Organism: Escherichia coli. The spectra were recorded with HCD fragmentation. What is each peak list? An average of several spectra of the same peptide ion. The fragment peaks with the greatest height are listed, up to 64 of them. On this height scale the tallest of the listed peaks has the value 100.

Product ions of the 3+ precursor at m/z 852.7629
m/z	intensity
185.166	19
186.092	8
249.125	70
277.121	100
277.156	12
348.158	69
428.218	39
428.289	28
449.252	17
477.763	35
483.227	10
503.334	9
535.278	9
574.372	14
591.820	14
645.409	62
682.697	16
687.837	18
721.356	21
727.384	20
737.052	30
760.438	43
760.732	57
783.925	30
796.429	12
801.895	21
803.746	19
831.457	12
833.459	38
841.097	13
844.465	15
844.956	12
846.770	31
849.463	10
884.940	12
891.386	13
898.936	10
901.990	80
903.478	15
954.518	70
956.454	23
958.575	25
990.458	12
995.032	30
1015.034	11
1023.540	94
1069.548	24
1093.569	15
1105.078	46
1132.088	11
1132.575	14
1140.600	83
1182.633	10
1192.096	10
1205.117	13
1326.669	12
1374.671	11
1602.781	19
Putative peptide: FEAYGWHVIRDIDGHDAASIKR
Conf.: 0.99
Also possible: none
Molecular formula: C115H170N34O33
Intensity explained: 80%
Bond coverage: 17 of 21
Taxon: Escherichia coli
Residues whose order the peaks leave open: R10-D11, S19-R22
Peak assignments:
  249.125 a2
  277.121 b2
  348.158 b3
  449.252 y8^2
  477.763 y9^2
  503.334 y4
  535.278 y10^2
  574.372 y5
  591.820 y11^2
  645.409 y6
  687.837 b11^2
  727.384 y13^2
  737.052 y19^3
  760.438 y7
  760.732 y20^3
  783.925 y14^2
  801.895 b13^2
  803.746 y21^3
  833.459 y15^2
  846.770 p-18^3
  891.386 b7
  898.936 b15^2
  901.990 y16^2
  954.518 y9
  956.454 b16^2
  990.458 b8
  995.032 y17^2
  1015.034 y18-17^2
  1023.540 y18^2
  1069.548 y10
  1105.078 y19^2
  1132.088 y20-17^2
  1132.575 y20-17^2 isotope
  1140.600 y20^2
  1182.633 y11
  1205.117 y21^2
  1374.671 b11
  1602.781 b13